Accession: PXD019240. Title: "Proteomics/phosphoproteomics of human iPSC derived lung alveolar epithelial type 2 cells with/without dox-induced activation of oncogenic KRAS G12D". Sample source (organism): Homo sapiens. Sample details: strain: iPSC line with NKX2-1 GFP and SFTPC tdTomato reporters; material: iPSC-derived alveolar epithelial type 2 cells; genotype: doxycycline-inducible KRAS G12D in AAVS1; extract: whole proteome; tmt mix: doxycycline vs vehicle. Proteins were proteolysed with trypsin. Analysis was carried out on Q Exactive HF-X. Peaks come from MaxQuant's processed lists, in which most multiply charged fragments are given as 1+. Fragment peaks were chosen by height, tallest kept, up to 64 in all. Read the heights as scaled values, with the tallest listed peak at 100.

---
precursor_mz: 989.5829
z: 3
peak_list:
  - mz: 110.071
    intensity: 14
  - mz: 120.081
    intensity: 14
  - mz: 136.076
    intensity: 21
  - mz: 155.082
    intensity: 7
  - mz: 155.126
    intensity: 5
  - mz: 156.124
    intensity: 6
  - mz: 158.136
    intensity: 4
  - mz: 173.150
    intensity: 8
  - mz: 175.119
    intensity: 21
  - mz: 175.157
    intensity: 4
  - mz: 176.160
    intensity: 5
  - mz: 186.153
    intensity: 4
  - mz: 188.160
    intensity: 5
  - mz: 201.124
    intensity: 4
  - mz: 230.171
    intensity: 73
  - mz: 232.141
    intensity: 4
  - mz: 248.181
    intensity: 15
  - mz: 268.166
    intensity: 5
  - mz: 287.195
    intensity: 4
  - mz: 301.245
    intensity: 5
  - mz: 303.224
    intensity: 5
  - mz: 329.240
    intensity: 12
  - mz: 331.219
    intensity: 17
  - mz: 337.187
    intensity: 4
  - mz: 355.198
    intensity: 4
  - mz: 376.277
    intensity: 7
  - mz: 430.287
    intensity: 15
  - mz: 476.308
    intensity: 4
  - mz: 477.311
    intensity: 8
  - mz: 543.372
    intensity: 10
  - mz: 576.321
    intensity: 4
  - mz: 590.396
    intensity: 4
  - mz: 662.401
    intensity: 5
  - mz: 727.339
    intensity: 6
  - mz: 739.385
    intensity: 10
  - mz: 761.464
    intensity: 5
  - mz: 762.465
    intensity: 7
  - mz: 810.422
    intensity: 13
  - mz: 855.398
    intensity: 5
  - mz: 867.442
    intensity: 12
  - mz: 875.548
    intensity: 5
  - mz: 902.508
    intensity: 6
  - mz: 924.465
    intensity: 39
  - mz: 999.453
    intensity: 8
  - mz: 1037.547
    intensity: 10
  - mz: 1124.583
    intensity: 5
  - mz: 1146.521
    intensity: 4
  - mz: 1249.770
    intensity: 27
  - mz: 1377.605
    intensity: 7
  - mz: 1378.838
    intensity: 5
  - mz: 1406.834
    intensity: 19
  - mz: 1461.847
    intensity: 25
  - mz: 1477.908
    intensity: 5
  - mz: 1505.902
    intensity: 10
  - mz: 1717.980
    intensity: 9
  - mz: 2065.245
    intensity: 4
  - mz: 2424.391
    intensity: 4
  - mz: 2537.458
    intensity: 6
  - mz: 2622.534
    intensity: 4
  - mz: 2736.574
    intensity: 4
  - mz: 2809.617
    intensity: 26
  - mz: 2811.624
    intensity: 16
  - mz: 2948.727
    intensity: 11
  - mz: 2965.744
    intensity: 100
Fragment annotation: 120.081 (imm. F), 175.119 (y1), 230.171 (whole tag), 232.141 (y2), 303.224 (a1), 331.219 (b1), 430.287 (b2), 543.372 (b3), 662.401 (y6), 761.464 (y7), 902.508 (b6), 1249.770 (y9), 1378.838 (a8), 1406.834 (b8), 1461.847 (y11), 1477.908 (a9), 1505.902 (b9), 1717.980 (b11), 2065.245 (y14), 2424.391 (y17), 2537.458 (y18), 2622.534 (b17)
Shortlist: {"(+229.16)-TVITEEFK(+229.16)VPDK(+229.16)MVGFIIGR": "99%"}
Error: -0.5 ppm
Intensity explained: 40%
From protein: Far upstream element-binding protein 3 (FUBP3, Q96I24)
Location: 76-95
Stretches of unproven order: T4-E6, F7-K8, P10-D11, K12-M13, G15-I17